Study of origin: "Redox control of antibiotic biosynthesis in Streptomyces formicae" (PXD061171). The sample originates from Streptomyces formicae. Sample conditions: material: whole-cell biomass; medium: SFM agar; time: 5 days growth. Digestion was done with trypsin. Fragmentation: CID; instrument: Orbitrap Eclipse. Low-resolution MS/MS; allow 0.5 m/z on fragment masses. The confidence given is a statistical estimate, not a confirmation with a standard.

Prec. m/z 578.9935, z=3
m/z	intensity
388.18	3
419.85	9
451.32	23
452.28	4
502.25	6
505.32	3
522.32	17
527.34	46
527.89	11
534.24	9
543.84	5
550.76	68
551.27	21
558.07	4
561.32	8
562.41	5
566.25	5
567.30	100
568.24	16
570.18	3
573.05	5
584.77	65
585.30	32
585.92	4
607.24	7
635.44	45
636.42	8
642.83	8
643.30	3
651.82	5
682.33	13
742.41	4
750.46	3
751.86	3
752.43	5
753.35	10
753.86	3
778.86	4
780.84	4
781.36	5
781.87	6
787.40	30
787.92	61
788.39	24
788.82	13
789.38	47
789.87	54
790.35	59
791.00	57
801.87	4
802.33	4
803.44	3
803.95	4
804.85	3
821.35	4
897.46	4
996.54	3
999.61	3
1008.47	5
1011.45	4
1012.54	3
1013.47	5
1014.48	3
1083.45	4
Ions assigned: 451.32 (y1 +K(tmtpro)), 522.32 (y2 +A), 635.44 (y3 +L), 750.46 (y4 +D), 897.46 (y5 +F), 527.34 (y6²⁺ +R), 584.77 (y7²⁺ +D), 567.30 (b2 +(tmtpro)-FD), 682.33 (b3 +D), 419.85 (b4²⁺ +R), 550.76 (b6²⁺ +FD), 505.32 (y2-NH3), 568.24 (b2 iso1), 636.42 (y3 iso1)
Potential peptides: {"(tmtpro)-FDDRFDLAK(tmtpro)": "99%"}
Mods: a TMTpro tag on the N-terminus and a TMTpro tag on K9 | Chemical formula: C67[13C]14H125N15[15N]4O22 | Calculated monoisotopic mass: 1733.9598 Da | Matched intensity: 42% | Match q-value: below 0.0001 | From protein: Phosphatase (KY5_4167, A0A291QCK8) | Species: Streptomyces formicae